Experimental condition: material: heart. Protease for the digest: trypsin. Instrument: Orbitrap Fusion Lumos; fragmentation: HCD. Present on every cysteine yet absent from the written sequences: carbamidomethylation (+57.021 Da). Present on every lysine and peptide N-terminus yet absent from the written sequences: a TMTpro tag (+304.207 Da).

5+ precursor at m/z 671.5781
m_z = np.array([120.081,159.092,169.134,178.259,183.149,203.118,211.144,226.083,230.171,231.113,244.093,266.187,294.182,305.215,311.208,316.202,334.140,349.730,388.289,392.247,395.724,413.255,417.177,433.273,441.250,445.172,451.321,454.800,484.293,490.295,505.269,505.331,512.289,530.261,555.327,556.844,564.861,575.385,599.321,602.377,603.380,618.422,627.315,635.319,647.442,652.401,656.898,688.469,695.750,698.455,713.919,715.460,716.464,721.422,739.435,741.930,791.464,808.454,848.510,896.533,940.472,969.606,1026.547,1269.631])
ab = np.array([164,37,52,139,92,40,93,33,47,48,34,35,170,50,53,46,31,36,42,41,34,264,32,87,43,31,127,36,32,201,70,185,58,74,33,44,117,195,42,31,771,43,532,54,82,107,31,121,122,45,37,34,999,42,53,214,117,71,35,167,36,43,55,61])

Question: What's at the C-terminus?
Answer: Lysine (K)

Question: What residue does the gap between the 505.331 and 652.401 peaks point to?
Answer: The peaks are 147.070 apart, matching phenylalanine (F) with residue mass 147.068.

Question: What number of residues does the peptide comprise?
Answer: Residues: 25.

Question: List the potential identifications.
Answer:
  SLFSSAENEPPVPLVGNWRPPQPVK, probability 99%

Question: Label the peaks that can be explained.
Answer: 741.930 y10 2+; 505.331 b2; 294.182 int PPV; 896.533 y13 2+; 120.081 imm(F); 451.321 y1; 695.750 y16 3+; 791.464 y11 2+; 652.401 b3; 647.442 y3; 808.454 b5-H2O; 1269.631 b9; 1026.547 b7; 739.435 b4; 305.215 intact tag; 969.606 y6; 721.422 b4-H2O; 392.247 b1; 159.092 imm(W)

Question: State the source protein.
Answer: Carbonic anhydrase 3 (Ca3, P16015), residues 227 to 251.

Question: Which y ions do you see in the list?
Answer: y1, y3, y6, y10, y11, y13 and y16.